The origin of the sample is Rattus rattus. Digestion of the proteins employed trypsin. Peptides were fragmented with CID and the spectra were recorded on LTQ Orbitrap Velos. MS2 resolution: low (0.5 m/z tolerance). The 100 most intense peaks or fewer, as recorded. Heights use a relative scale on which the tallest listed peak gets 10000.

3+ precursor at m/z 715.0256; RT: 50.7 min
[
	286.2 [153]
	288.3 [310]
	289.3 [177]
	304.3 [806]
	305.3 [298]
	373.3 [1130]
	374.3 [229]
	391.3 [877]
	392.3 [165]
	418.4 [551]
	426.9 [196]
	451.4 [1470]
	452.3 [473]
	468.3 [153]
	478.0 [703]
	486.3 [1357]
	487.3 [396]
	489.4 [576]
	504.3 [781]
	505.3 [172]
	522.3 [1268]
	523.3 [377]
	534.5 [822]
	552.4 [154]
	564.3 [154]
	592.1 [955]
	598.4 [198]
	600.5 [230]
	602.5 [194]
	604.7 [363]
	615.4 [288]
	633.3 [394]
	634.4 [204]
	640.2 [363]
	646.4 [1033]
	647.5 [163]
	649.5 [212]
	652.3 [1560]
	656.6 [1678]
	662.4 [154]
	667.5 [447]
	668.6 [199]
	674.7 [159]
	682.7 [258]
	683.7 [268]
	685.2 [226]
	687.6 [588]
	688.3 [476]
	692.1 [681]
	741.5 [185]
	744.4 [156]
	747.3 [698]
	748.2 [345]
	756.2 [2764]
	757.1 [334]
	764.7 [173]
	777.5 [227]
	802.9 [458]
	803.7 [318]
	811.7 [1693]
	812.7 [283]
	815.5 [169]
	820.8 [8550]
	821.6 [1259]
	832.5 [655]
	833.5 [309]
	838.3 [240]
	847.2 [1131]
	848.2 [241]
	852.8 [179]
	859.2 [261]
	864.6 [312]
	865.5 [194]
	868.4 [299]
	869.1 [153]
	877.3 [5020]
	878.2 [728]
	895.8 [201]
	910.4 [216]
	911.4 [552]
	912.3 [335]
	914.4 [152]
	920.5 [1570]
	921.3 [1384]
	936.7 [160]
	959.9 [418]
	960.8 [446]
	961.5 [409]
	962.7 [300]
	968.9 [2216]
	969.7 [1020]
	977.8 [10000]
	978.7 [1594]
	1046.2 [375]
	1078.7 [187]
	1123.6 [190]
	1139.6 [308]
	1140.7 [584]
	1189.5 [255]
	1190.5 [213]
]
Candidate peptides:
#1 [Acetyl]-M[Oxidation]NSLEQAEDLK[iTRAQ8plex]AFER (prob. 99%)
Modifications: acetylation on the N-terminus, oxidation on M1 and an iTRAQ 8-plex tag on K11
Molecular formula: C84[13C]7H147N24[15N]O32S
Matched intensity: 62%
Bond coverage: 12 of 14
Order taken from the database: N2-S3, E14-R15
What each peak is: 304.3 -> y2+, 373.3 -> b3-H2O+, 374.3 -> b3-H2O+ isotope, 391.3 -> b3+, 392.3 -> b3+ isotope, 451.4 -> y3+, 452.3 -> y3+ isotope, 486.3 -> b4-H2O+, 522.3 -> y4+, 523.3 -> y4+ isotope, 534.5 -> y6++, 592.1 -> y7++, 633.3 -> b5+, 634.4 -> b5+ isotope, 652.3 -> y14+++, 656.6 -> y8++, 692.1 -> y9++, 756.2 -> y10++, 811.7 -> b11++ or y11-H2O++, 820.8 -> y11++, 832.5 -> b7+, 833.5 -> b7+ isotope, 847.2 -> b12++, 877.3 -> y12++, 920.5 -> b13++ or y13++, 961.5 -> b8+, 977.8 -> y14++, 1189.5 -> b10+, 1190.5 -> b10+ isotope